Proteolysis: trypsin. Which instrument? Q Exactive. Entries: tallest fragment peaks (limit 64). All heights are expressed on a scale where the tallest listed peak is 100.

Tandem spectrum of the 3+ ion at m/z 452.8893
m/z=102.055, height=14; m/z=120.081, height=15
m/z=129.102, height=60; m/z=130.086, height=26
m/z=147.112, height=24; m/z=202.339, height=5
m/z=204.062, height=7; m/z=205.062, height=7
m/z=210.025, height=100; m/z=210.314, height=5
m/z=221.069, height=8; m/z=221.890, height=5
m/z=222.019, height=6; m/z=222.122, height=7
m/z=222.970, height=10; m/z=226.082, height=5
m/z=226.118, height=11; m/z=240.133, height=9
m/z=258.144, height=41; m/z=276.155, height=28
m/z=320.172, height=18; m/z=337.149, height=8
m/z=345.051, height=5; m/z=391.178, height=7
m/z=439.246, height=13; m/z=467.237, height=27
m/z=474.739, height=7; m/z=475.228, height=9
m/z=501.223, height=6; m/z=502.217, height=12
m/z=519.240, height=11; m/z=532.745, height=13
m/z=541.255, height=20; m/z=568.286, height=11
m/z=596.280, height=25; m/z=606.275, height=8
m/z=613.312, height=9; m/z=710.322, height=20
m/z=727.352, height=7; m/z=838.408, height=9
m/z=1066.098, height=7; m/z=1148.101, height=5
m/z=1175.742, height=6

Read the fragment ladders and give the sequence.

The precursor's neutral mass is 1355.646 Da, given m/z 452.8893 and charge 3+.

y series, reading in from the C-terminus, initial value water plus a proton (19.018):
y1 147.112: +128.094 = K
y2 276.155: +129.043 = E
y3 391.178: +115.023 = D
y4 519.240: +128.062 = Q
Last y -> MH+ (whole peptide): 837.41 = an open gap

The b-ion series, read from the N-terminus, with a start of 1.007 (one proton):
b2 320.172: +319.165 = a gap that could be R + Y
b3 467.237: +147.065 = F
b4 596.280: +129.043 = E
b5 710.322: +114.042 = N
b6 838.408: +128.086 = K

Together the steps give {319.165}FENKQDEK, with each open stretch written as its mass.

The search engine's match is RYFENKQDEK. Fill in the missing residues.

The gap of 319.165 is RY, calculated 319.164.
The peptide's calculated mass is 1355.647 Da.

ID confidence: 0.99
Fragment ions: E immonium 102.055 | F immonium 120.081 | y1-18 129.102 | y1-17 130.086 | y1 147.112 | y2-18 258.144 | y2 276.155 | b2 320.172 | y3 391.178 | a3 439.246 | b3 467.237 | b7-18^2 474.739 | b7-17^2 475.228 | y4-18 501.223 | y4-17 502.217 | y4 519.240 | b8-17^2 532.745 | b8^2 541.255 | a4 568.286 | b4 596.280 | b5 710.322 | b6 838.408